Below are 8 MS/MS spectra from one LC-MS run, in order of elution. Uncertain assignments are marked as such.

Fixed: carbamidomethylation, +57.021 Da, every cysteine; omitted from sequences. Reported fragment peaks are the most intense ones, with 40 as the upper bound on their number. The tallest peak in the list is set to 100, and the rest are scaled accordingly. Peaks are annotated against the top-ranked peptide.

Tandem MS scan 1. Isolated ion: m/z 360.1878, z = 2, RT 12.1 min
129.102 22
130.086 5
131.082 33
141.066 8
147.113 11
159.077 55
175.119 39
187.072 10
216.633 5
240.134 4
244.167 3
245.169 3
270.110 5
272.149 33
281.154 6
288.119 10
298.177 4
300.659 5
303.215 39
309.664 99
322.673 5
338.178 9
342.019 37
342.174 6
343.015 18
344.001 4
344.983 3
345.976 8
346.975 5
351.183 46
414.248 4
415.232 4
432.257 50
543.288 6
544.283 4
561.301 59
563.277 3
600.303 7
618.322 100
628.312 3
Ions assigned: 131.082 (a2) | 141.066 (b2-H2O) | 159.077 (b2) | 175.119 (y1) | 187.072 (int(GE)) | 216.633 (y4²⁺) | 270.110 (b3-H2O) | 272.149 (y5-H2O²⁺) | 281.154 (y5²⁺) | 288.119 (b3) | 300.659 (y6-H2O²⁺) | 309.664 (y6²⁺) | 351.183 (precursor-H2O²⁺) | 414.248 (y4-H2O) | 415.232 (y4-NH3) | 432.257 (y4) | 543.288 (y5-H2O) | 561.301 (y5) | 618.322 (y6)
Rank 1: TGESVAR
P(correct): 0.45
Alternative assignments: none close

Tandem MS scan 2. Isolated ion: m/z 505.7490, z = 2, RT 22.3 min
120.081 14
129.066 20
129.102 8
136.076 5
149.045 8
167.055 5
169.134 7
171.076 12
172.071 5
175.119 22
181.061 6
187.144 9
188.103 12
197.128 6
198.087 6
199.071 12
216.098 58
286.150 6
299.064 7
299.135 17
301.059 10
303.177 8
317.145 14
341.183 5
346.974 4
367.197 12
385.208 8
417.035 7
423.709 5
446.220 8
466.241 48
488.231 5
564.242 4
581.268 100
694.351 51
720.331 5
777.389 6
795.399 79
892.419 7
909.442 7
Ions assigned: 136.076 (imm. Y) | 175.119 (y1) | 188.103 (a2) | 198.087 (b2-H2O) | 199.071 (b2-NH3) | 216.098 (b2) | 286.150 (y2-NH3) | 299.135 (b3-H2O) | 303.177 (y2) | 317.145 (b3) | 446.220 (y7-H2O²⁺) | 466.241 (y3) | 564.242 (y4-NH3) | 581.268 (y4) | 694.351 (y5) | 777.389 (y6-H2O) | 795.399 (y6) | 892.419 (y7-NH3) | 909.442 (y7)
Rank 1: TNTIDYQR
P(correct): 0.99
Alternative assignments: none close

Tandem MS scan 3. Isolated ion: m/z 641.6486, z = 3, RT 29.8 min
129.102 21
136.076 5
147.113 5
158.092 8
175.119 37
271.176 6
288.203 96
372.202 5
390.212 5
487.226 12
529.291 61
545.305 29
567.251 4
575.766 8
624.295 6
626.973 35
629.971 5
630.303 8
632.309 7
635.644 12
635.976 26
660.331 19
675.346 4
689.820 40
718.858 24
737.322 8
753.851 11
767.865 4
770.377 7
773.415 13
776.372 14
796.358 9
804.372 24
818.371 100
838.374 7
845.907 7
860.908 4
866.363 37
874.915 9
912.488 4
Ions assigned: none made
Rank 1: no reliable match

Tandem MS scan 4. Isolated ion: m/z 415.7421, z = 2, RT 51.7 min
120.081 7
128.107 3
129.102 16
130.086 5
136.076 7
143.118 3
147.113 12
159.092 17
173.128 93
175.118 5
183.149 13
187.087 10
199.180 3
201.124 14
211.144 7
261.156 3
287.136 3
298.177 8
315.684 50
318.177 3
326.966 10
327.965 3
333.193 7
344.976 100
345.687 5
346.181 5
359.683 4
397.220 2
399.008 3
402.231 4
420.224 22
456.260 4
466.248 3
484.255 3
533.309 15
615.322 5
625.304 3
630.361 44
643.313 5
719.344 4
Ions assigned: 129.102 (y1-H2O) | 130.086 (y1-NH3) | 147.113 (y1) | 159.092 (imm. W) | 173.128 (a2) | 183.149 (int(IP-CO)) | 201.124 (b2) | 211.144 (int(IP)) | 298.177 (b3) | 315.684 (y5²⁺) | 333.193 (y2) | 420.224 (y3) | 484.255 (int(PLSW)) | 533.309 (y4) | 630.361 (y5)
Rank 1: SIPLSWK
P(correct): 0.80
Alternative assignments: none close

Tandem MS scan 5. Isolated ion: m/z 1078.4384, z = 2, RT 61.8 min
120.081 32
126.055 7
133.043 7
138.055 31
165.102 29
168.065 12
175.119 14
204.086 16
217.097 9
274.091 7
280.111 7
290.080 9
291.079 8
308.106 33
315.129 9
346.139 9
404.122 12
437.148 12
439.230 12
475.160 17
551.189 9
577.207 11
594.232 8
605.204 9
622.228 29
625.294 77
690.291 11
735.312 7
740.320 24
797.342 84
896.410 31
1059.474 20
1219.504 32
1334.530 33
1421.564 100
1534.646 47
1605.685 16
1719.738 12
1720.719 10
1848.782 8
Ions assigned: none made
Rank 1: no reliable match

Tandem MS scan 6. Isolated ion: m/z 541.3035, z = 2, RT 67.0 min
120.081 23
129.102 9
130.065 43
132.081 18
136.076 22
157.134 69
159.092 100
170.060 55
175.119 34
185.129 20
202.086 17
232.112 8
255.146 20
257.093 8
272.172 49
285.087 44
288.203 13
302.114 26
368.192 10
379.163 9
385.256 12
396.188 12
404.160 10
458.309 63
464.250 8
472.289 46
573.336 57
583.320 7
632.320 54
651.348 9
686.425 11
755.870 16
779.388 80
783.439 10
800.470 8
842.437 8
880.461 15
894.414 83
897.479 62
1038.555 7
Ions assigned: 175.119 (y1) | 288.203 (y2) | 368.192 (a4) | 379.163 (b4-NH3) | 396.188 (b4) | 458.309 (y4) | 573.336 (y5) | 686.425 (y6)
Rank 1: (pyro)-QLNGLDGILR
P(correct): 0.85
Alternative assignments: none close
Further peaks fit a co-eluting peptide: WDFCSIPR (2+), giving 272.172 (y2) | 302.114 (b2) | 385.256 (y3) | 472.289 (y4) | 632.320 (y5) | 779.388 (y6) | 894.414 (y7)

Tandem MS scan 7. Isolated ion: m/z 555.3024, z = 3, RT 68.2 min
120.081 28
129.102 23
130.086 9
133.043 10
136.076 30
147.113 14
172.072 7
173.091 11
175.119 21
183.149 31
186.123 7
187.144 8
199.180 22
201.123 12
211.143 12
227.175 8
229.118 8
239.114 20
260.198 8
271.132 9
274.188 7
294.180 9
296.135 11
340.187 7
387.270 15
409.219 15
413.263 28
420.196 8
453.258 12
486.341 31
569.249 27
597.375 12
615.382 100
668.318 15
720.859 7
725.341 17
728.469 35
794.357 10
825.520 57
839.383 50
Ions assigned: none made
Rank 1: no confident match

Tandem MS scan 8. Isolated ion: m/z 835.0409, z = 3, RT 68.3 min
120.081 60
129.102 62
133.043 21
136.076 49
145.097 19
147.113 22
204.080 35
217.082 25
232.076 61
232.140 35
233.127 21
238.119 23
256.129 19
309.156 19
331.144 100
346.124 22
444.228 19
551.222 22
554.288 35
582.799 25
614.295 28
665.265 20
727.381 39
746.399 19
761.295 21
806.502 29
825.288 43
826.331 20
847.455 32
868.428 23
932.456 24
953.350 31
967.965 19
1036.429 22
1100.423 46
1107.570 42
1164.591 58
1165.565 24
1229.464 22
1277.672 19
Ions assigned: none made
Rank 1: unassigned
Several fragments fit a peptide of similar m/z: CAVITSIPASATTEFQCNGM(ox)DGR (3+), giving 232.076 (b2) | 232.140 (y2) | 331.144 (b3) | 444.228 (b4) | 551.222 (y5) | 665.265 (y6) | 1100.423 (y9) | 1229.464 (y10)

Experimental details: The sample derives from Dicentrarchus labrax. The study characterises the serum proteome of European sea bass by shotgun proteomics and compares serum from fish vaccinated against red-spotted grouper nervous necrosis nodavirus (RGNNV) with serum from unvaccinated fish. Serum proteins run briefly into SDS-PAGE, excised as a single band, trypsin digested; peptides separated by reverse-phase nanoLC (Vanquish Neo) and analysed label-free on an Orbitrap Exploris 480. Recorded for this sample: material: blood serum. The sample was digested using trypsin. The instrument was Orbitrap Exploris 480.